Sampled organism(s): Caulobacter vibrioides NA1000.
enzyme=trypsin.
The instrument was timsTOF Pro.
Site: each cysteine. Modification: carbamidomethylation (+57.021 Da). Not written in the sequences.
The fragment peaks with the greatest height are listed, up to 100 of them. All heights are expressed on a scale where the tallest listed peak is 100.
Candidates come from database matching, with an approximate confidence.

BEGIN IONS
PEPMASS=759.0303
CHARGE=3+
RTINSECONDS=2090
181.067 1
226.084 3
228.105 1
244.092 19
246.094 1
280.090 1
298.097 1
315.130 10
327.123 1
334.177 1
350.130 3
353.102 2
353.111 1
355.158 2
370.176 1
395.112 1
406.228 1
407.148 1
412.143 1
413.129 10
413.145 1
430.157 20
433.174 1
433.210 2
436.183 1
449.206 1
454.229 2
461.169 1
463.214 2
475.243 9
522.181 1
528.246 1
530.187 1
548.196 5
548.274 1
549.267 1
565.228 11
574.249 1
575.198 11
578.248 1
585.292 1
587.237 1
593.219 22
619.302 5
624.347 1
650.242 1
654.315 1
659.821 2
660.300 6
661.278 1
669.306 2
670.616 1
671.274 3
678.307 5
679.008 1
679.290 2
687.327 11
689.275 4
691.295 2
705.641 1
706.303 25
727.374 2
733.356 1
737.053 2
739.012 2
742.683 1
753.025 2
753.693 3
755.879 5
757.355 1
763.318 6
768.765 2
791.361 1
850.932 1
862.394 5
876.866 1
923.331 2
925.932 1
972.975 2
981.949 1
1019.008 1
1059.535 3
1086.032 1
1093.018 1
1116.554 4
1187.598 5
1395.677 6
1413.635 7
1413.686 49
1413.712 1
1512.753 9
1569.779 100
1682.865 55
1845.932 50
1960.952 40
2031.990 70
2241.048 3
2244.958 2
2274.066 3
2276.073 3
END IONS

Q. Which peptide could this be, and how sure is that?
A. DQADYIGVPEAGPFKPDHYR (firm, 99%)

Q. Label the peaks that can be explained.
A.
b2-18: 226.084
b2: 244.092
b3: 315.130
internal YIG: 334.177
internal PEAG: 355.158
b4-18: 412.143
b4-17: 413.129
b4: 430.157
internal DYIG: 449.206
y3: 475.243
a5: 565.228
y10-18^2+: 585.292
b5: 593.219
y5-18: 669.306
a6: 678.307
y5: 687.327
b6-17: 689.275
b6: 706.303
parent-18^3+: 753.025
b7: 763.318
b8: 862.394
y8: 1059.535
y9: 1116.554
y10: 1187.598
y12-18: 1395.677
y12: 1413.686
y13: 1512.753
y14: 1569.779
y15: 1682.865
y16: 1845.932
y17: 1960.952
y18: 2031.990

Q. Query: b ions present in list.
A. b2, b3, b4, b5, b6, b7 and b8.

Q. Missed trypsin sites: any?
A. None were missed.

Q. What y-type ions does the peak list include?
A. y3, y5, y8, y9, y10, y12, y13, y14, y15, y16, y17 and y18.

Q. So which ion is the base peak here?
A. The signal at m/z 1569.779 corresponds to y14, namely the last 14 residues (GVPEAGPFKPDHYR), charge 1+.